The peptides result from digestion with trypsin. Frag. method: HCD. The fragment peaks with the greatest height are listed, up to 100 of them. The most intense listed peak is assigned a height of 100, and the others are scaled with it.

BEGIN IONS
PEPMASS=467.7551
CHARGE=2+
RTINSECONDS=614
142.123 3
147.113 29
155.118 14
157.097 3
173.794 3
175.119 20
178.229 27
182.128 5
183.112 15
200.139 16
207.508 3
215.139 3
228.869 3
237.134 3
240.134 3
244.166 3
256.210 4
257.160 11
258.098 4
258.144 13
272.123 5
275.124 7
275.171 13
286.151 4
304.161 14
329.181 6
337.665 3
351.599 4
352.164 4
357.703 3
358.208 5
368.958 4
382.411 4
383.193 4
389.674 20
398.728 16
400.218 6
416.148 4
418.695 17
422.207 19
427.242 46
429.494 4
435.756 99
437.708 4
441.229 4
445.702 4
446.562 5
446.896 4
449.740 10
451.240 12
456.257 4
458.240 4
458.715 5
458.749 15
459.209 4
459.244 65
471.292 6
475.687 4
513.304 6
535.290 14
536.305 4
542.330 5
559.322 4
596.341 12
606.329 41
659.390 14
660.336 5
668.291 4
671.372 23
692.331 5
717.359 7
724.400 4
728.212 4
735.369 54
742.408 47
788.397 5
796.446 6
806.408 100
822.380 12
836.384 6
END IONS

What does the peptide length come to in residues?
A total of 8 residues.

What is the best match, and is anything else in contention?
KAEALM(ox)QK - very high, 99%

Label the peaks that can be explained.
ion	m/z
y1	147.113
b2-H2O	182.128
b2-NH3	183.112
b2	200.139
y2-H2O	257.160
y2-NH3	258.144
internal AEA	272.123
y2	275.171
b3	329.181
y3-CH4SO	358.208
b4-NH3	383.193
b4	400.218
y3	422.207
parent-CH4SO^2+	435.756
parent-H2O^2+	458.749
parent-NH3^2+	459.244
y4-CH4SO	471.292
b5	513.304
y4	535.290
y5-CH4SO	542.330
b6-CH4SO	596.341
y5	606.329
b6	660.336
y6-CH4SO	671.372
y6-H2O	717.359
b7-CH4SO	724.400
y6	735.369
y7-CH4SO	742.408
b7	788.397
y7	806.408